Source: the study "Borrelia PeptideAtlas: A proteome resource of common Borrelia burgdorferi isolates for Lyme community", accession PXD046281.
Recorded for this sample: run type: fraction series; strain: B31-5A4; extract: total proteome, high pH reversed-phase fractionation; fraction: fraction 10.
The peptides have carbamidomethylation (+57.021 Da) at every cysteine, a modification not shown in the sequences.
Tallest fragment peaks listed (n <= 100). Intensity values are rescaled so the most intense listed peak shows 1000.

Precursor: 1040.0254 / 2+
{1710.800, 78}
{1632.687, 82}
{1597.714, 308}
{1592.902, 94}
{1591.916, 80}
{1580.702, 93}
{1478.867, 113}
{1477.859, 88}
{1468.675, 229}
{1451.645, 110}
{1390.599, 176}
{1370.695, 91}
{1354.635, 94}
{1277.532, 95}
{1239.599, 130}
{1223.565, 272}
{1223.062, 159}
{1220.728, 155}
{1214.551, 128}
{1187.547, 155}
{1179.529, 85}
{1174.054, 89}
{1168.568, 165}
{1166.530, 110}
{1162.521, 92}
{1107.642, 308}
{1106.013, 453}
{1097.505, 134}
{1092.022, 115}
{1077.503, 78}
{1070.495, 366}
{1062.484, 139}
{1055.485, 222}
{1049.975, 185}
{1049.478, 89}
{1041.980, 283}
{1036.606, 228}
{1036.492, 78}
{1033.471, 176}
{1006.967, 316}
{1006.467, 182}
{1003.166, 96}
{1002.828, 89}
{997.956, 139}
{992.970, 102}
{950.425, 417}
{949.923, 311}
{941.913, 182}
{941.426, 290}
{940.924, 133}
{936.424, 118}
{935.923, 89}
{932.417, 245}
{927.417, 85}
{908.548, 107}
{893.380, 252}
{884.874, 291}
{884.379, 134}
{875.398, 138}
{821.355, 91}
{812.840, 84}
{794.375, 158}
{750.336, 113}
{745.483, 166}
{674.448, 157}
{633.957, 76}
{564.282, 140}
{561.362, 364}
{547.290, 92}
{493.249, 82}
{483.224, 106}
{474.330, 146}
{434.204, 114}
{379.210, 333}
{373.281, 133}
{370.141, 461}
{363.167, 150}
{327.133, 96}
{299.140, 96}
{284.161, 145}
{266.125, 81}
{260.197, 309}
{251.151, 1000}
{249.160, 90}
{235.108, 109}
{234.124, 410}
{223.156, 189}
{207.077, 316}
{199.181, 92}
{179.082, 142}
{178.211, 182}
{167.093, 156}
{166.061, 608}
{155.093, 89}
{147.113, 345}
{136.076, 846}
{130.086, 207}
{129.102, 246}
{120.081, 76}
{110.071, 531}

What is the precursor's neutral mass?
2078.036 Da, the result of (m/z minus 1.00728) times 2.

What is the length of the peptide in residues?
Residues: 19.

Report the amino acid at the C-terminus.
Lysine (K)

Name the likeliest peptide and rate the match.
#1 [Acetyl]-NNHNGS[Phospho]LLAGAYAISTLIK (90%)

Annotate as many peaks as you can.
y1 +K: 147.113
y2 +I: 260.197
y3 +L: 373.281
y4 +T: 474.330
y5 +S: 561.362
y6 +I: 674.448
y7 +A: 745.483
y8 +Y: 908.548
y10 +GA: 1036.606
y11 +A: 1107.642
y12 +L: 1220.728
y1-H2O: 129.102
y1-NH3: 130.086
AGAY internal: 363.167
H immonium: 110.071
Y immonium: 136.076